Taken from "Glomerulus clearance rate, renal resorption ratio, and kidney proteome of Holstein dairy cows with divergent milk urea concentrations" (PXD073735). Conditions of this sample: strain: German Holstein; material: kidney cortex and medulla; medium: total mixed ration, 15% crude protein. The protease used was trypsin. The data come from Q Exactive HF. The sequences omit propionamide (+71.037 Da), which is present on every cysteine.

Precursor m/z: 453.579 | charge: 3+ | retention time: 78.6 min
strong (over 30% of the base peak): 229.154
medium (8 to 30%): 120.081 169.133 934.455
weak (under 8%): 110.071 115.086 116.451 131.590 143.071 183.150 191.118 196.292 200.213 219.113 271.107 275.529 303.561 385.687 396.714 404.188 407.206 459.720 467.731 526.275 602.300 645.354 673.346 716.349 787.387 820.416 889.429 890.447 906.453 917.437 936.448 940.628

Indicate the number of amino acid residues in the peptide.
Residues: 12.

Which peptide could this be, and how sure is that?
FAGLHFFNPVPL
Confidence: confident, 99%

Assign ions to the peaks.
immonium H = 110.071, immonium F = 120.081, a2 = 191.118, b2 = 219.113, y2 = 229.154, b8(2+) = 467.731, b5 = 526.275, a6 = 645.354, b6 = 673.346, b7 = 820.416, b8-17 = 917.437, b8 = 934.455

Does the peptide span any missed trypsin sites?
There are none.

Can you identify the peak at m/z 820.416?
The signal at m/z 820.416 is annotated b7: the first 7 residues (FAGLHFF), charge 1+.